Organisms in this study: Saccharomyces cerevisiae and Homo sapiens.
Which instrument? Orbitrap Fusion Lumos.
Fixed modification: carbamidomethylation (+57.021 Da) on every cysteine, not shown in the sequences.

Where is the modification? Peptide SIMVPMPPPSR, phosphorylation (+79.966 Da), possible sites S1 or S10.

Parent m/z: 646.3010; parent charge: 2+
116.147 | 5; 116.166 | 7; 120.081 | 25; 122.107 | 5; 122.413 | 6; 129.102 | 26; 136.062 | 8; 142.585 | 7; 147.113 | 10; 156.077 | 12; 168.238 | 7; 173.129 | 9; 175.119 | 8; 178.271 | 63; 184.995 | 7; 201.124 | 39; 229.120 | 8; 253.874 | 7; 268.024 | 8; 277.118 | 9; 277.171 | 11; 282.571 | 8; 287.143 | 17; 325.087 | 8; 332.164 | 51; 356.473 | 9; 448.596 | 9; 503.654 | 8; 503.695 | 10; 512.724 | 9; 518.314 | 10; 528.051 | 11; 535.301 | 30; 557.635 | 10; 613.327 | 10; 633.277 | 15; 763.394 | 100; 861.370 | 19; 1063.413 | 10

A modification at S10 accounts for b2 at 201.124, b3 at 332.164 and y7 at 861.370, whereas one at S1 does not. The residue carrying it is S10: SIMVPMPPPS[+79.9663]R.

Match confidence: confident
Labelled peaks:
* 173.129 = a2
* 175.119 = y1
* 201.124 = b2
* 325.087 = y2-NH3
* 332.164 = b3
* 535.301 = y5-H3PO4
* 633.277 = y5
* 763.394 = y7-H3PO4
* 861.370 = y7